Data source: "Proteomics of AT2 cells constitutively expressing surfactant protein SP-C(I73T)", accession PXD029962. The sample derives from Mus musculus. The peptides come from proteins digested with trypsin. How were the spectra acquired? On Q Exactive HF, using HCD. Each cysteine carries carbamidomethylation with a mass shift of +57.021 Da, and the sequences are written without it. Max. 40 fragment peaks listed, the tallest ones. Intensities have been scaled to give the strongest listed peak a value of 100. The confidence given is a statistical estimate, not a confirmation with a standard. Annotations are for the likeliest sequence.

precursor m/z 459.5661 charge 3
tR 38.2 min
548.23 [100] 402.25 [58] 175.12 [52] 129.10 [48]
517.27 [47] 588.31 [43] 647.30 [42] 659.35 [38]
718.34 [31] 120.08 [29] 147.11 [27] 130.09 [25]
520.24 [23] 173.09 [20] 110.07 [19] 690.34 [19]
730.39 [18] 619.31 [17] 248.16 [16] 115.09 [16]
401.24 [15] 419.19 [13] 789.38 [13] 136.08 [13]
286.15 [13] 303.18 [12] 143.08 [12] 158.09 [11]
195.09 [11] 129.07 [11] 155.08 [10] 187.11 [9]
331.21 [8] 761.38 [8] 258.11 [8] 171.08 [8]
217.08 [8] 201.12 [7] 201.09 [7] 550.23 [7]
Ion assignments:
- 115.09: int(AA-CO)
- 143.08: int(AA)
- 158.09: y1-NH3
- 175.12: y1
- 258.11: int(AAD)
- 286.15: y2-NH3
- 303.18: y2
- 402.25: y3
- 419.19: b3
- 517.27: y4
- 520.24: a4
- 548.23: b4
- 588.31: y5
- 619.31: a5
- 647.30: b5
- 659.35: y6
- 690.34: a6
- 718.34: b6
- 730.39: y7
- 761.38: a7
- 789.38: b7
Assignment: RMMEVAAADVQR (99%)
Modifications: none; Elemental formula: C55H97N19O18S2; Calculated monoisotopic mass: 1375.6700 Da; Explained intensity: 67%; Source protein: Cytosolic non-specific dipeptidase (Cndp2, Q9D1A2); Species: Mus musculus; Order not fixed by the main ion series: R1-M3